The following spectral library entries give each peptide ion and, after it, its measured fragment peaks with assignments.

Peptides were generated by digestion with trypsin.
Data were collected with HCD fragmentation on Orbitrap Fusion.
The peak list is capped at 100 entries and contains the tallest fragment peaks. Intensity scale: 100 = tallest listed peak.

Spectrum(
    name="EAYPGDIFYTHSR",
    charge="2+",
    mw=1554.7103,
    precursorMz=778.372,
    MZ=np.array([110.0726, 120.0822, 129.1037, 130.0878, 133.0879, 136.0771, 147.1143, 148.1380, 148.1619, 155.0831, 170.0953, 173.0940, 175.1210, 183.0788, 183.1150, 197.1303, 200.1422, 201.0893, 201.1259, 207.1149, 213.1615, 215.1415, 216.0999, 218.0977, 225.1274, 227.1790, 228.1363, 233.1334, 242.1540, 251.1057, 256.1087, 258.1119, 258.1483, 261.1298, 262.1544, 270.1117, 294.1509, 318.1507, 323.2803, 338.1855, 346.1436, 346.2198, 355.2020, 360.1978, 364.1552, 383.1983, 399.2144, 433.1767, 440.2919, 453.2141, 462.2458, 484.2464, 491.2726, 500.2638, 502.2712, 504.2918, 520.7756, 521.2772, 530.2667, 548.2740, 582.2566, 587.7985, 596.7985, 617.3804, 622.4810, 625.3517, 642.8394, 647.8147, 663.3293, 668.3283, 678.3315, 690.2908, 693.0727, 704.5673, 712.9812, 715.0448, 718.6213, 733.3989, 741.3832, 750.4337, 760.3735, 769.3774, 770.3980, 787.4861, 792.3893, 810.3999, 812.3790, 903.4503, 923.4830, 925.4675, 927.3991, 937.5235, 1018.4850, 1038.5035, 1055.4641, 1095.5332, 1139.5559, 1175.5583, 1192.5875, 1300.5292]),
    height=np.array([4, 6, 8, 4, 3, 73, 9, 3, 4, 11, 3, 13, 12, 12, 2, 4, 5, 33, 5, 4, 2, 4, 3, 3, 2, 2, 4, 9, 2, 6, 3, 4, 4, 8, 7, 42, 3, 4, 2, 8, 3, 2, 19, 4, 2, 14, 13, 3, 5, 3, 4, 4, 4, 16, 6, 13, 2, 2, 8, 6, 3, 5, 100, 3, 3, 3, 4, 2, 34, 10, 21, 3, 3, 3, 4, 3, 4, 4, 5, 4, 3, 4, 3, 3, 3, 55, 4, 4, 24, 3, 3, 7, 4, 11, 4, 32, 11, 5, 94, 3]),
    assignment=["Imm-H", "Imm-F", "", "", "", "Imm-Y", "", "", "", "int PG", "", "a2", "y1", "b2-H2O", "", "", "", "b2", "", "", "", "", "", "", "", "", "", "", "", "", "", "", "", "", "y2", "int PGD", "", "int YPG", "", "", "b3-H2O", "", "", "", "b3", "int PGDI", "y3", "int YPGD", "", "", "y7++", "", "", "y4", "", "", "", "", "int PGDIF", "y9++", "", "y10-H2O++", "y10++", "", "", "", "", "", "y5", "", "y11++", "", "", "", "", "", "", "", "", "", "", "", "", "", "y6-H2O", "y6", "", "", "y7", "", "", "", "", "y8", "", "y9", "", "y10-NH3", "y10", ""]
)
Estimated confidence: confident, 99%